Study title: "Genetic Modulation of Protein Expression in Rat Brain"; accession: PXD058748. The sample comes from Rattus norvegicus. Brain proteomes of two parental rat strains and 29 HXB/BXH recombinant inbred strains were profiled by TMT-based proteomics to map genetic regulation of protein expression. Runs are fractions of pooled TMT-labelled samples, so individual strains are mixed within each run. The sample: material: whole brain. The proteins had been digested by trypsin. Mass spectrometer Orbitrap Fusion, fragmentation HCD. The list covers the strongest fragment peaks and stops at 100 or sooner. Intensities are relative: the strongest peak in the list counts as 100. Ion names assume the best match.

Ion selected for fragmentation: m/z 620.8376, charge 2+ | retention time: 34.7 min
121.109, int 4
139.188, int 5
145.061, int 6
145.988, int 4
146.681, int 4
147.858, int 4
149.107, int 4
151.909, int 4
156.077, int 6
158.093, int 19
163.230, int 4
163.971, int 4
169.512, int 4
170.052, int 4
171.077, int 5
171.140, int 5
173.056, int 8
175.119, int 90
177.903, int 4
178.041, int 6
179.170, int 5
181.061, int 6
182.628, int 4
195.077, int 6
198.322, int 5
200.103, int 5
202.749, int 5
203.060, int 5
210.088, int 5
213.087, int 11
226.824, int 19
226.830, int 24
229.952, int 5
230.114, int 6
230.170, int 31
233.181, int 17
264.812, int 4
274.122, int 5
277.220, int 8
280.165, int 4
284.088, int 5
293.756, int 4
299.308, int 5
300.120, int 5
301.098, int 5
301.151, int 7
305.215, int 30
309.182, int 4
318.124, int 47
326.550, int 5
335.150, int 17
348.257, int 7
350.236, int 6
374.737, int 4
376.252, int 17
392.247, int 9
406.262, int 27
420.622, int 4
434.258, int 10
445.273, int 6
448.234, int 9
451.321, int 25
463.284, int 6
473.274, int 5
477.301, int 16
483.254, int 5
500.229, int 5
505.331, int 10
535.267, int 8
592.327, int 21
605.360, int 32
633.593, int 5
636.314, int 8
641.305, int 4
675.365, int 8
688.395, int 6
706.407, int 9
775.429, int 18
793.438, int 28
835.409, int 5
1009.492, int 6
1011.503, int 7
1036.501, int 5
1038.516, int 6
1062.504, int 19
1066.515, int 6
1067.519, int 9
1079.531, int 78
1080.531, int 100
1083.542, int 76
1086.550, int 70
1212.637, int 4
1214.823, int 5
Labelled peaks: 175.119 (y1), 335.150 (y2), 448.234 (y3), 535.267 (y4), 636.314 (y5), 835.409 (y7), 406.262 (b1), 477.301 (b2), 605.360 (b3), 706.407 (b4), 793.438 (b5), 158.093 (y1-NH3), 318.124 (y2-NH3), 688.395 (b4-H2O), 775.429 (b5-H2O), 301.151 (internal-AQT), 305.215 (tag ion)
Peptide: (tmtpro)-TAQTSIC(cam)R (0.99)
Precursor mass error: +3.3 ppm
Share of listed intensity explained: 31%
Cleavages seen: 7 of 7
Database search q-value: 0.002